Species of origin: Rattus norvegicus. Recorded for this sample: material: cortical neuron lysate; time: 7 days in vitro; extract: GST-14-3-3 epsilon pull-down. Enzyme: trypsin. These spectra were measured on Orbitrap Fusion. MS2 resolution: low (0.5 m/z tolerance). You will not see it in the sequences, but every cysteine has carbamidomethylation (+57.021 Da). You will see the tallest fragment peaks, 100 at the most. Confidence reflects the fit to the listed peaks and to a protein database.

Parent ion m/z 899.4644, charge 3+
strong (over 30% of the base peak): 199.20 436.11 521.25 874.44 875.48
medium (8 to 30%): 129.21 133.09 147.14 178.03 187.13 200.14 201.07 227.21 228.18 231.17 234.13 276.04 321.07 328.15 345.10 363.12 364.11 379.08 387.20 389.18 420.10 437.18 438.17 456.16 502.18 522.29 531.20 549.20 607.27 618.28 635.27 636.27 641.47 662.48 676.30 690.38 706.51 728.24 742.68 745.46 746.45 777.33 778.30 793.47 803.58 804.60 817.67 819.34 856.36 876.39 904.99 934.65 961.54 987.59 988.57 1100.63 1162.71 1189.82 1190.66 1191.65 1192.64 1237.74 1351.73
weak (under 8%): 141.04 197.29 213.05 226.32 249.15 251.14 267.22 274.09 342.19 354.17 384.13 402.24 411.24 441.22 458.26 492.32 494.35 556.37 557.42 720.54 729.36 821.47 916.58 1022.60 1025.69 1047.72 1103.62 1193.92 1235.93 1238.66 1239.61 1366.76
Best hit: LICCDILDVLDKHLIPAANTGESK via the M+1 peak
Posterior probability: 0.40
Other possibilities: another sequence or form (0.60)
Ion assignments: 147.14 = y1; 199.20 = a2; 227.21 = b2; 234.13 = y2; 363.12 = y3; 387.20 = b3; 389.18 = y8(2+); 402.24 = y4-18; 420.10 = y4; 521.25 = y5; 522.29 = y5 isotope; 618.28 = y6-17; 635.27 = y6; 777.33 = y8; 874.44 = y9; 875.48 = y9 isotope; 987.59 = y10; 988.57 = y10 isotope; 1100.63 = y11; 1237.74 = y12; 1238.66 = y12 isotope